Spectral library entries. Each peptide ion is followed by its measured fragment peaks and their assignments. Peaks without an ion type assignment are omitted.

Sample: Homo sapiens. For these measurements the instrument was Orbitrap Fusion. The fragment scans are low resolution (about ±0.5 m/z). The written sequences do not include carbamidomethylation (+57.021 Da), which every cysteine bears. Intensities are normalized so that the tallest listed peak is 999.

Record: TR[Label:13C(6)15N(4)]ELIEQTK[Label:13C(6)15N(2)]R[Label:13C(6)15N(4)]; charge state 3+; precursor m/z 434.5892
167.13 : 224 (y1-18)
185.04 : 805 (y1)
251.08 : 168 (b2-17)
268.15 : 210 (b2)
321.19 : 235 (y2)
369.16 : 208 (a3)
397.20 : 738 (b3)
404.29 : 158 (y3-18)
422.20 : 405 (y3)
482.29 : 607 (b8-18^2 or a4)
510.31 : 999 (b4)
511.27 : 232 (b4+i)
532.28 : 269 (y4-18)
550.34 : 465 (y4)
623.36 : 404 (b5)
624.30 : 198 (b5+i)
679.38 : 483 (y5)
752.40 : 178 (b6)
Confidence: secure, 99%

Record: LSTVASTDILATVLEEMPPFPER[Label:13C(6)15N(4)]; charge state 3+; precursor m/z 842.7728
173.08 : 73 (a2)
185.12 : 101 (y1)
201.09 : 73 (b2)
284.16 : 108 (b3-18)
314.08 : 71 (y2)
328.26 : 60 (y5^2)
376.77 : 369 (y6^2)
383.21 : 70 (b4-18)
393.15 : 63 (y3-18)
411.18 : 205 (y3)
412.07 : 51 (y3+i)
558.21 : 63 (y4)
578.43 : 73 (b12-18^2)
587.41 : 51 (b12^2)
655.33 : 189 (y5)
656.35 : 59 (y5+i)
684.37 : 45 (b14-18^2)
734.38 : 89 (y6-18)
752.35 : 999 (y6)
753.35 : 405 (y6+i)
775.37 : 50 (b8)
870.39 : 48 (b9-18)
883.38 : 199 (y7)
884.38 : 84 (y7+i)
888.37 : 51 (b9)
983.53 : 44 (b10-18)
1001.54 : 68 (b10)
1012.41 : 214 (y8)
1013.39 : 83 (y8+i)
1141.52 : 232 (y9)
1142.47 : 157 (y9+i)
1155.56 : 72 (b12-18)
1156.54 : 63 (b12-18+i)
1254.50 : 204 (y10)
1255.52 : 132 (y10+i)
1353.56 : 48 (y11)
1454.69 : 47 (y12)
Confidence: secure, 99%